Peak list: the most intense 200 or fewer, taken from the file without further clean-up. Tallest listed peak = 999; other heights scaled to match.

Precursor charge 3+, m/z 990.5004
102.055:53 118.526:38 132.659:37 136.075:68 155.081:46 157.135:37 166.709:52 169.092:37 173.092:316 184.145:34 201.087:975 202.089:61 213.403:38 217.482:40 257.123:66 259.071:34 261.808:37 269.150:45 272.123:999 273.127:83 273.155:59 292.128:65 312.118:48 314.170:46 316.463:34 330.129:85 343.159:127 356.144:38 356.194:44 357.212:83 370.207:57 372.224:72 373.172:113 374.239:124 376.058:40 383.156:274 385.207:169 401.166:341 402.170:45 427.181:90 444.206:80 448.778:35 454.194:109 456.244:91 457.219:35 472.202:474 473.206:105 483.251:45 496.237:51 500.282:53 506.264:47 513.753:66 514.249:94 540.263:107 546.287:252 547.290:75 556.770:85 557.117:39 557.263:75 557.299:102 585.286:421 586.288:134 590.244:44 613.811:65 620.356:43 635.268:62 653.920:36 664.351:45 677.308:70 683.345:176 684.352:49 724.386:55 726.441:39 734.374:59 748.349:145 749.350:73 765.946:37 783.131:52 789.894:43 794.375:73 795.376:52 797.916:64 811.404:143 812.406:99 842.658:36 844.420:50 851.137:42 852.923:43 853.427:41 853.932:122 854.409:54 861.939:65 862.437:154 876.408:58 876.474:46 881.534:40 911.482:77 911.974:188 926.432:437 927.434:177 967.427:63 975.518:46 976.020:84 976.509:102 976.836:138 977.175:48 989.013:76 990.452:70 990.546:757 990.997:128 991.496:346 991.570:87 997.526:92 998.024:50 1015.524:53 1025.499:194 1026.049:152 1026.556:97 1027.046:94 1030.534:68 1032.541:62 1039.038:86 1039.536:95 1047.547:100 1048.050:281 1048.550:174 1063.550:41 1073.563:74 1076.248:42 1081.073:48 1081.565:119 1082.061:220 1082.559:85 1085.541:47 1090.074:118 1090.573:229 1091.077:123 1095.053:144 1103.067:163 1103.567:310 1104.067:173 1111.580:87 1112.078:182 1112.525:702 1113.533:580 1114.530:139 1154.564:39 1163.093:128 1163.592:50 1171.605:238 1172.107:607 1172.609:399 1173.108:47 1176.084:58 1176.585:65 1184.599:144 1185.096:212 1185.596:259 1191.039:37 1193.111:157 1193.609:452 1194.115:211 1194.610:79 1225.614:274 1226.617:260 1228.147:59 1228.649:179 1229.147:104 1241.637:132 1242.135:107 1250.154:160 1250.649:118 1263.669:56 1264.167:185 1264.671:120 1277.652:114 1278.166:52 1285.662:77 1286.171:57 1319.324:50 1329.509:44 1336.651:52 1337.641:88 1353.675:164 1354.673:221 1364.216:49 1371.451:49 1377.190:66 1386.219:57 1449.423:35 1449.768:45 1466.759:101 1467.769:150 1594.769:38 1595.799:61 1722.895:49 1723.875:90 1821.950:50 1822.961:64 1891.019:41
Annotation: [(374.239, "y3 +NLK"), (546.287, "y5 +GD"), (683.345, "y6 +H"), (811.404, "y7 +Q"), (926.432, "y8 +D"), (1025.499, "y9 +V"), (1112.525, "y10 +S"), (556.770, "y10^2"), (1225.614, "y11 +I"), (1353.675, "y12 +Q"), (1466.759, "y13 +L"), (797.916, "y14^2 +Q"), (861.939, "y15^2 +Q"), (1821.950, "y16 +V"), (911.482, "y16^2"), (1047.547, "y18^2 +TK[Carbamyl]"), (1111.580, "y19^2 +Q"), (1193.111, "y20^2 +Y"), (201.087, "b2 +AE"), (272.123, "b3 +A"), (401.166, "b4 +E"), (472.202, "b5 +A"), (585.286, "b6 +L"), (748.349, "b7 +Y"), (876.408, "b8 +Q"), (357.212, "y3-17"), (794.375, "y7-17"), (1336.651, "y12-17"), (1039.038, "y18-17^2"), (1103.067, "y19-17^2"), (1184.599, "y20-17^2"), (383.156, "b4-18"), (454.194, "b5-18"), (173.092, "a2"), (373.172, "a4"), (444.206, "a5"), (257.123, "QQ internal"), (273.155, "TK[Carbamyl] internal"), (292.128, "YQ internal"), (312.118, "EAE-18 internal"), (314.170, "EAL internal"), (330.129, "EAE internal"), (343.159, "VDQ internal"), (356.194, "VQQ internal"), (370.207, "QQL internal"), (372.224, "TK[Carbamyl]V internal"), (385.207, "AEAL internal"), (500.282, "QTK[Carbamyl]V internal"), (506.264, "LYQT internal"), (102.055, "E immonium"), (136.075, "Y immonium"), (202.089, "b2 iso1"), (273.127, "b3 iso1"), (402.170, "b4 iso1"), (473.206, "b5 iso1"), (547.290, "y5 iso1"), (586.288, "b6 iso1"), (684.352, "y6 iso1"), (749.350, "b7 iso1"), (795.376, "y7-17 iso1"), (812.406, "y7 iso1"), (927.434, "y8 iso1"), (1039.536, "y18-17^2 iso1"), (1103.567, "y19-17^2 iso1"), (1104.067, "y19-17^2 iso2"), (1112.078, "y19^2 iso1"), (1113.533, "y10 iso1"), (1114.530, "y10 iso2"), (1185.096, "y20-17^2 iso1"), (1185.596, "y20-17^2 iso2"), (1226.617, "y11 iso1"), (1354.673, "y12 iso1"), (1467.769, "y13 iso1"), (1822.961, "y16 iso1")]
Best candidate: AEAEALYQTK[Carbamyl]VQQLQISVDQHGDNLK
Confidence: confident
PTMs: carbamylation on K10 | Formula: C127H205N37O45 | Theoretical neutral mass: 2968.4890 Da | Precursor error: -3.2 ppm | Cleavages seen: 20 of 25 | Source protein: Keratin, type II cytoskeletal 4 (KRT4, P19013) | Precursor neutral mass: 2968.479 Da | Order not fixed by the main ion series: A1-E2, T9-K10, G22-D23, N24-K26

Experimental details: Biological source: Homo sapiens. Sample details: clinical group: histologically normal; time: adult; material: esophagus; extract: SDS-PAGE gel protein fractionation; method: gel fractionation, LTQ Orbitrap Velos; fraction: 08. The digestion used trypsin. Peptide fragmentation: HCD.